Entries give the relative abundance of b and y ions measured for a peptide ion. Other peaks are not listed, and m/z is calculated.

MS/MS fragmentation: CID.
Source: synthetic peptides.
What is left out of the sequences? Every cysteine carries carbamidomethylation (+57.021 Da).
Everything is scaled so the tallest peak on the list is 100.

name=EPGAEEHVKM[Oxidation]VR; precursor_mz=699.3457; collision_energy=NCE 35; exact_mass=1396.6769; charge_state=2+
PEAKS
	549.318, 12 [y4+]
	586.298, 38 [y10++]
	634.824, 100 [y11++]
	785.445, 12 [y6+]

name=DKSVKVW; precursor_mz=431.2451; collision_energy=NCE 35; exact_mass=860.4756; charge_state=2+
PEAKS
	205.097, 27 [y1+]
	244.129, 21 [b2+]
	304.166, 14 [y2+]
	329.200, 3 [b6++]
	331.161, 6 [b3+]
	373.732, 82 [y6++]
	531.329, 23 [y4+]
	558.325, 10 [b5+]
	618.361, 100 [y5+]
	657.393, 30 [b6+]

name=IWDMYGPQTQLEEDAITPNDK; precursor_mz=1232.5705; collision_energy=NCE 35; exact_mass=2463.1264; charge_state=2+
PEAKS
	376.183, 2 [y3+]
	415.198, 7 [b3+]
	473.235, 50 [y4+]
	546.238, 2 [b4+]
	574.283, 68 [y5+]
	687.367, 8 [y6+]
	709.301, 16 [b5+]
	758.404, 14 [y7+]
	766.323, 9 [b6+]
	849.913, 8 [y15++]
	873.431, 12 [y8+]
	878.423, 7 [y16++]
	959.955, 15 [y17++]
	991.434, 5 [b8+]
	1002.474, 15 [y9+]
	1025.475, 19 [y18++]
	1082.989, 8 [y19++]
	1092.482, 7 [b9+]
	1131.516, 22 [y10+]
	1176.028, 3 [y20++]
	1220.541, 6 [b10+]
	1244.600, 19 [y11+]
	1333.625, 11 [b11+]
	1372.659, 16 [y12+]
	1462.667, 8 [b12+]
	1473.707, 19 [y13+]
	1591.710, 11 [b13+]
	1698.818, 54 [y15+]
	1706.737, 11 [b14+]
	1755.840, 100 [y16+]
	1777.774, 10 [b15+]
	1890.858, 61 [b16+]
	1918.903, 16 [y17+]
	1991.906, 37 [b17+]

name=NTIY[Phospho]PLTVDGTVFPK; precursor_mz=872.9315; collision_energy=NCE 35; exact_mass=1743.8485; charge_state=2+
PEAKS
	329.182, 9 [b3+]
	382.203, 2 [y7++]
	391.234, 9 [y3+]
	482.261, 2 [y9++]
	490.302, 3 [y4+]
	538.803, 3 [y10++]
	572.212, 26 [b4+]
	587.329, 2 [y11++]
	591.350, 2 [y5+]
	648.372, 12 [y6+]
	669.264, 29 [b5+]
	708.844, 23 [y12++]
	763.398, 30 [y7+]
	765.386, 31 [y13++]
	782.348, 11 [b6+]
	815.910, 20 [y14++]
	862.467, 23 [y8+]
	883.396, 4 [b7+]
	963.515, 14 [y9+]
	982.465, 7 [b8+]
	1076.599, 2 [y10+]
	1097.491, 4 [b9+]
	1154.513, 2 [b10+]
	1173.651, 100 [y11+]
	1255.561, 1 [b11+]
	1354.629, 4 [b12+]
	1416.681, 28 [y12+]
	1501.697, 8 [b13+]
	1529.765, 5 [y13+]
	1598.750, 3 [b14+]

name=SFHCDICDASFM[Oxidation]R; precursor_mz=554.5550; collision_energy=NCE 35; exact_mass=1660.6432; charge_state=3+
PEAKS
	175.119, 2 [y1+]
	235.108, 4 [b2+]
	278.631, 8 [y4++]
	314.150, 9 [y5++]
	322.154, 12 [y2+]
	324.116, 2 [b5++]
	372.167, 19 [b3+]
	380.658, 25 [b6++]
	451.678, 86 [y7++]
	460.673, 79 [b7++]
	469.223, 66 [y3+]
	508.220, 11 [y8++]
	518.187, 100 [b8++]
	532.197, 8 [b4+]
	556.255, 2 [y4+]
	565.734, 2 [y9++]
	597.221, 30 [b10++]
	627.292, 46 [y5+]
	645.749, 3 [y10++]
	647.224, 14 [b5+]
	670.755, 3 [b11++]
	714.279, 4 [y11++]
	742.319, 94 [y6+]
	744.273, 17 [b12++]
	760.308, 56 [b6+]
	902.349, 22 [y7+]
	920.339, 13 [b7+]
	1035.366, 8 [b8+]
	1106.403, 3 [b9+]

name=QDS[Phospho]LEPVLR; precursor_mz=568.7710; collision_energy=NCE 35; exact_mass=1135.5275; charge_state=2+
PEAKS
	175.119, 4 [y1+]
	242.666, 1 [y4++]
	244.093, 2 [b2+]
	288.203, 8 [y2+]
	387.271, 2 [y3+]
	411.091, 3 [b3+]
	484.324, 100 [y4+]
	504.742, 2 [y8++]
	524.175, 2 [b4+]
	613.367, 19 [y5+]
	653.218, 9 [b5+]
	726.451, 5 [y6+]
	893.449, 3 [y7+]
	962.423, 2 [b8+]

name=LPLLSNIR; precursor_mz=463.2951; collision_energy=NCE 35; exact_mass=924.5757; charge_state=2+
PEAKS
	211.144, 10 [b2+]
	324.228, 11 [b3+]
	358.227, 3 [y6++]
	402.246, 3 [y3+]
	406.753, 100 [y7++]
	437.312, 6 [b4+]
	489.278, 27 [y4+]
	602.362, 24 [y5+]
	715.446, 30 [y6+]
	812.499, 6 [y7+]

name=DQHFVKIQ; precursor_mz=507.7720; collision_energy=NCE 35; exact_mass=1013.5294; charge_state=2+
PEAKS
	147.076, 2 [y1+]
	244.093, 4 [b2+]
	260.160, 6 [y2+]
	378.195, 1 [b6++]
	381.152, 17 [b3+]
	386.229, 100 [y6++]
	388.255, 14 [y3+]
	434.737, 6 [b7++]
	450.259, 14 [y7++]
	487.324, 28 [y4+]
	528.220, 9 [b4+]
	627.289, 16 [b5+]
	634.392, 47 [y5+]
	755.383, 6 [b6+]
	771.451, 18 [y6+]
	868.468, 11 [b7+]

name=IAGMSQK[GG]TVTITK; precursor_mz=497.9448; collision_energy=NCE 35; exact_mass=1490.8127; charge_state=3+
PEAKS
	185.128, 7 [b2+]
	242.150, 1 [b3+]
	248.160, 2 [y2+]
	361.245, 1 [y3+]
	373.190, 1 [b4+]
	415.713, 1 [b7++]
	452.777, 4 [y7++]
	460.222, 3 [b5+]
	462.292, 6 [y4+]
	466.237, 1 [b8++]
	516.806, 2 [y8++]
	560.322, 7 [y9++]
	561.361, 4 [y5+]
	588.281, 2 [b6+]
	625.842, 2 [y10++]
	654.353, 100 [y11++]
	662.408, 6 [y6+]
	689.872, 46 [y12++]

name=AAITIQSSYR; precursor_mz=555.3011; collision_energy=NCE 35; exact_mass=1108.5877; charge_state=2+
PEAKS
	175.119, 3 [y1+]
	256.166, 10 [b3+]
	338.182, 23 [y2+]
	357.213, 22 [b4+]
	377.198, 3 [y6++]
	425.214, 27 [y3+]
	427.722, 4 [y7++]
	470.297, 42 [b5+]
	484.264, 48 [y8++]
	512.246, 66 [y4+]
	519.783, 6 [y9++]
	598.356, 22 [b6+]
	640.305, 100 [y5+]
	685.388, 11 [b7+]
	753.389, 37 [y6+]
	772.420, 8 [b8+]
	854.437, 57 [y7+]
	935.483, 9 [b9+]
	967.521, 6 [y8+]